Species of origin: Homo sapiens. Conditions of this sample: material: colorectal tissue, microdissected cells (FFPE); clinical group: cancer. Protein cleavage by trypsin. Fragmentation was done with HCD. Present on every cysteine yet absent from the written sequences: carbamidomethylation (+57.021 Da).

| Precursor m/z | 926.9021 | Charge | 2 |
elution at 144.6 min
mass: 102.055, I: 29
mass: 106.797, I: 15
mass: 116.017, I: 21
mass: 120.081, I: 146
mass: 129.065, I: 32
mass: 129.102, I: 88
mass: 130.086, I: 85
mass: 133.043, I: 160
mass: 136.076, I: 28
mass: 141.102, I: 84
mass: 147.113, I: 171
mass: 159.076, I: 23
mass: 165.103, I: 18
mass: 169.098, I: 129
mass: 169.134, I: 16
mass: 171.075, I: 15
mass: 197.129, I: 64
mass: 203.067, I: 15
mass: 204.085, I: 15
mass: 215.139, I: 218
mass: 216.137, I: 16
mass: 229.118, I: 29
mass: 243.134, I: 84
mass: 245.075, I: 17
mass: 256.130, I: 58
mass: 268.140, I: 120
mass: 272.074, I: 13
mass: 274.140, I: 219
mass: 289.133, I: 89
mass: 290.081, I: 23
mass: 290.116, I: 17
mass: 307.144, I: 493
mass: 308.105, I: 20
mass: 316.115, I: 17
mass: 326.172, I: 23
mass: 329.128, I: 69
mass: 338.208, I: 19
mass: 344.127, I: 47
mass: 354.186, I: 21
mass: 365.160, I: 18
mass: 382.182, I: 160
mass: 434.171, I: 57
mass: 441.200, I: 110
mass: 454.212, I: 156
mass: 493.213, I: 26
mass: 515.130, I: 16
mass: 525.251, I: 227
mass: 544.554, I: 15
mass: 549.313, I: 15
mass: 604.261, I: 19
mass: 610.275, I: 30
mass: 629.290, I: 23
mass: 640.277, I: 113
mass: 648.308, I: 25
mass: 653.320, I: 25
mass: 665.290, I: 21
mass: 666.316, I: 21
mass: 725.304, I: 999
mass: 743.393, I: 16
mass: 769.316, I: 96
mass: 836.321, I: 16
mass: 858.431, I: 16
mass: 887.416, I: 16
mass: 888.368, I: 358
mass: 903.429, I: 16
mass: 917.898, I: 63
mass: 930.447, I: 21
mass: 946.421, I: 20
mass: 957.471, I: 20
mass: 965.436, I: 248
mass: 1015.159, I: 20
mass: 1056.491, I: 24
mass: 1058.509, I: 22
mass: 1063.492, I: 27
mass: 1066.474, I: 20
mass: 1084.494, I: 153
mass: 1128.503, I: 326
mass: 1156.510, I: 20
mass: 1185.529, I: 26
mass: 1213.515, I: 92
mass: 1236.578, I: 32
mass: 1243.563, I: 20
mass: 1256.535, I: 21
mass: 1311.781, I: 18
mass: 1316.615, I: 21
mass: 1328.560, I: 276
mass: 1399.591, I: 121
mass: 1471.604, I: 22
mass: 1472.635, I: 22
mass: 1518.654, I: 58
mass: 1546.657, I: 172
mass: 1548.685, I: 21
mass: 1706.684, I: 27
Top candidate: [Gln->pyro-Glu]-QRNPMDYPVEDAFCK
P(correct): 0.99
Not ruled out: none in contention
PTMs: cyclisation to pyroglutamate on the N-terminus
Calculated monoisotopic mass: 1851.7920 Da
Species: Homo sapiens
Neutral mass: 1851.790 Da
Residues whose order the peaks leave open: Q1-R2, P4-M5
Peak identities: 102.055 immonium E, 120.081 immonium F, 129.102 y1-H2O, 130.086 y1-NH3, 133.043 immonium C(cam), 136.076 immonium Y, 147.113 y1, 169.134 int PV-CO, 197.129 int PV, 229.118 int VE, 245.075 int ED, 268.140 b2, 289.133 y2-H2O, 290.116 y2-NH3, 307.144 y2, 308.105 int FC, 316.115 int EDA, 326.172 int PVE, 344.127 int PMD, 354.186 a3, 365.160 b3-NH3, 382.182 b3, 441.200 int PVED, 454.212 y3, 493.213 b8++, 525.251 y4, 610.275 b5, 640.277 y5, 725.304 b6, 769.316 y6, 888.368 b7, 917.898 precursor-H2O++, 965.436 y8, 1056.491 a9, 1066.474 b9-H2O, 1084.494 b9, 1128.503 y9, 1185.529 a10, 1213.515 b10, 1328.560 b11, 1399.591 b12, 1471.604 y12, 1546.657 b13, 1706.684 b14